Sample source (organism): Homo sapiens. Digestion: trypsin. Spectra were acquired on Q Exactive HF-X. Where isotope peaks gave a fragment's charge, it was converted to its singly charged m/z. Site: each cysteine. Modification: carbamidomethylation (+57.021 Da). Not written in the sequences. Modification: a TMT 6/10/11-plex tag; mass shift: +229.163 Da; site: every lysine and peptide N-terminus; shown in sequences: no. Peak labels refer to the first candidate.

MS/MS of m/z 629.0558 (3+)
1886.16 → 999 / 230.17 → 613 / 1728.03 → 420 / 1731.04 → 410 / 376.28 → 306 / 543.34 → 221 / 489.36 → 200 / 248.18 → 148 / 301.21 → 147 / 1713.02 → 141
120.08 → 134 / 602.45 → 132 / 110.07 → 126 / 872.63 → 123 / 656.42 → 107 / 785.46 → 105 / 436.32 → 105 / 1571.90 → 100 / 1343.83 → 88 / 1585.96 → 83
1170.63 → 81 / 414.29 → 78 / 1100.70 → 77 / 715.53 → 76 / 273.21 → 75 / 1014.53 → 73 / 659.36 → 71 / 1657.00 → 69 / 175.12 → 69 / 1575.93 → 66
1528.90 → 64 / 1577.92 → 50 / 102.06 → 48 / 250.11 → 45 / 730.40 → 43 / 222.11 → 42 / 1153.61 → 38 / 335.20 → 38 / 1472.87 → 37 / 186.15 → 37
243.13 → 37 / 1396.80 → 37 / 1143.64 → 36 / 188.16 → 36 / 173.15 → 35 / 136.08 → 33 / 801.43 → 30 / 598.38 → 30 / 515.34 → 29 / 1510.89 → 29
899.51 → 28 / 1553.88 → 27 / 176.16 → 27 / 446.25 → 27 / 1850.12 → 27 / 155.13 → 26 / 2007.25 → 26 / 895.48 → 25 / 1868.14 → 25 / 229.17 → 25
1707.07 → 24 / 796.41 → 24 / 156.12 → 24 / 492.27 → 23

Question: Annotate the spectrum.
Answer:
- 376.28: y1 +K
- 489.36: y2 +L
- 602.45: y3 +L
- 715.53: y4 +L
- 436.32: y5 2+ +R
- 1100.70: y7 +ND
- 301.21: b1 +A
- 414.29: b2 +L
- 543.34: b3 +E
- 656.42: b4 +L
- 785.46: b5 +E
- 899.51: b6 +N
- 1014.53: b7 +D
- 1170.63: b8 +R
- 1396.80: b10 +LL
- 1153.61: b8-NH3
- 273.21: a1
- 515.34: a3
- 102.06: immonium E
- 230.17: cleaved tag

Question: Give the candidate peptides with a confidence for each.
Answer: ALELENDRLLLK (very high)

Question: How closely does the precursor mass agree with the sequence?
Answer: Theory gives m/z 629.0556; the error is then +0.3 ppm.

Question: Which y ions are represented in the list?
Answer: y1, y2, y3, y4, y5 and y7.